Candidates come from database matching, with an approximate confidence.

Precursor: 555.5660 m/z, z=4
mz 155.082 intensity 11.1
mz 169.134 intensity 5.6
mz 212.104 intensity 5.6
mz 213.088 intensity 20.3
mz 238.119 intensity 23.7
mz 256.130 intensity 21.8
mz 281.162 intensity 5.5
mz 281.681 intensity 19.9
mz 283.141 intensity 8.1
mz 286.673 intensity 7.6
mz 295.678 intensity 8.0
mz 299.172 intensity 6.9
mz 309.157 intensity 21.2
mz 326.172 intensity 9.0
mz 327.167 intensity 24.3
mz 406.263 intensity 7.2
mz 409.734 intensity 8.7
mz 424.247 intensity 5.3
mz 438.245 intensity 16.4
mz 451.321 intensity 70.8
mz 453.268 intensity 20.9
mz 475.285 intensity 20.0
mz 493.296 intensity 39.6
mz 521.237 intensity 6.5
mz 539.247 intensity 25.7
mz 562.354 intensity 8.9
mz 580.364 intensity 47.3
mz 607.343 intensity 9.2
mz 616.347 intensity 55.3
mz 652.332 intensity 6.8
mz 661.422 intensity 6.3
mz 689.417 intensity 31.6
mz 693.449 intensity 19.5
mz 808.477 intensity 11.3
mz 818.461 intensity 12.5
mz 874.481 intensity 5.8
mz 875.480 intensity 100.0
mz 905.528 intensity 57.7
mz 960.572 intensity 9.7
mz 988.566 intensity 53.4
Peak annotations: 155.082 (internal-PG) | 213.088 (internal-PD) | 238.119 (internal-PGT-H2O) | 256.130 (internal-PGT) | 281.681 (y2-H2O++) | 326.172 (internal-PVE) | 327.167 (internal-PGTA) | 406.263 (b1) | 451.321 (y1) | 453.268 (y5++) | 475.285 (b2-H2O) | 493.296 (b2) | 539.247 (internal-PGTAPD) | 562.354 (a3) | 580.364 (y2) | 607.343 (y9-H2O++) | 616.347 (y9++) | 661.422 (a4) | 689.417 (b4) | 693.449 (y3) | 808.477 (y4) | 818.461 (b5) | 875.480 (b6) | 905.528 (y5) | 960.572 (a7) | 988.566 (b7)
Putative IDs:
1) (+304.21)-TSPVEGLPGTAPDLEK(+304.21) (high, 99%)
Calculated monoisotopic mass: 2218.2342 Da | Share of listed intensity explained: 86% | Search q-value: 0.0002 | Protein: Plasma membrane calcium-transporting ATPase 2 (Atp2b2, Q9R0K7) | Protein positions: 62-77 | Taxon: Mus musculus | Stretches of unproven order: P3-V4, P8-A11

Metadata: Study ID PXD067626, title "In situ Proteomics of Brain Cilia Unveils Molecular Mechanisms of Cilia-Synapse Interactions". The sample material stems from Mus musculus. Sample conditions: extract: streptavidin-enriched biotinylated proteins; fraction: fraction 5. The peptides result from digestion with trypsin. Acquired with HCD fragmentation.